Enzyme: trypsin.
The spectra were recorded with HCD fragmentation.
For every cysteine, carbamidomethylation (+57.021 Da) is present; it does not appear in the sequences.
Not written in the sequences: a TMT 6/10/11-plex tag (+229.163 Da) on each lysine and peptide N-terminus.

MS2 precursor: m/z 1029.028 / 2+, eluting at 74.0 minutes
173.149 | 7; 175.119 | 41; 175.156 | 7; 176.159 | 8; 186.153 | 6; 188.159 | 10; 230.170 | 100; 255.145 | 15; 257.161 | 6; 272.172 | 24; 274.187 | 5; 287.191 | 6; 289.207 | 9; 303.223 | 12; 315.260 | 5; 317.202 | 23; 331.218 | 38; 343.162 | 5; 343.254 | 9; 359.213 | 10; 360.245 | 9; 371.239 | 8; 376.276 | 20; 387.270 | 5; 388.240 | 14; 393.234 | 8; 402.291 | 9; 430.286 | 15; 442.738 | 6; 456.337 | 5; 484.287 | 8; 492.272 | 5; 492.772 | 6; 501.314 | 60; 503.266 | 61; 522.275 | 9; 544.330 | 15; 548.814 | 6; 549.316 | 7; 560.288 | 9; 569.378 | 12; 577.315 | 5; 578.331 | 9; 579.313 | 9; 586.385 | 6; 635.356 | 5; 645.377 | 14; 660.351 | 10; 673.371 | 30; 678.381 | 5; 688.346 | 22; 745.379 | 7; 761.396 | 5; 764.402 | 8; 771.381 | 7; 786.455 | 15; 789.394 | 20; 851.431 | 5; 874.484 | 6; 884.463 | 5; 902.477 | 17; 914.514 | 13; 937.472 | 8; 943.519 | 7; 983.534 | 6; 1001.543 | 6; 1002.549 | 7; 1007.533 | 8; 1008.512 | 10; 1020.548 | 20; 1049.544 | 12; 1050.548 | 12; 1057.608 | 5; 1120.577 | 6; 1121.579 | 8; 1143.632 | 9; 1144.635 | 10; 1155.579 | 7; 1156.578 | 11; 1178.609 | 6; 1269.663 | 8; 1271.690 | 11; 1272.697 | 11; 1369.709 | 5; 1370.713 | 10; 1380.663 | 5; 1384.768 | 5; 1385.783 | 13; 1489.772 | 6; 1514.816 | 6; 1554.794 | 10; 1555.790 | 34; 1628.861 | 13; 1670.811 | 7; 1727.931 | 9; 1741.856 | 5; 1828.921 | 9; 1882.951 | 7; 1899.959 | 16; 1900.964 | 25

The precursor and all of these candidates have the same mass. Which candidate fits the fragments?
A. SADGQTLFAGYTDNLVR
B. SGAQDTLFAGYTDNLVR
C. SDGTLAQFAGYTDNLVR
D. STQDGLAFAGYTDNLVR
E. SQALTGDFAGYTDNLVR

The answer is SADGQTLFAGYTDNLVR, option A. How many b and y ions does each candidate match? 19 for A, 16 for B, 13 for C, 13 for D and 14 for E.

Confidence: 0.99
What each peak is:
y(1)	175.119
y(2)	274.187
y(3)	387.270
y(4)	501.314
y(8)	937.472
y(9)	1008.512
y(10)	1155.579
y(12)	1369.709
y(14)	1554.794
b(1)	317.202
b(2)	388.240
b(3)	503.266
b(4)	560.288
b(5)	688.346
b(6)	789.394
b(7)	902.477
b(8)	1049.544
b(9)	1120.577
b(16)	1882.951
y(2)-NH3	257.161
y(4)-NH3	484.287
b(6)-H2O	771.381
b(7)-H2O	884.463
a(1)	289.207
a(2)	360.245
a(5)	660.351
a(6)	761.396
a(7)	874.484
internal DNL	343.162
tag ion	230.170
b(8) 13C	1050.548
b(9) 13C	1121.579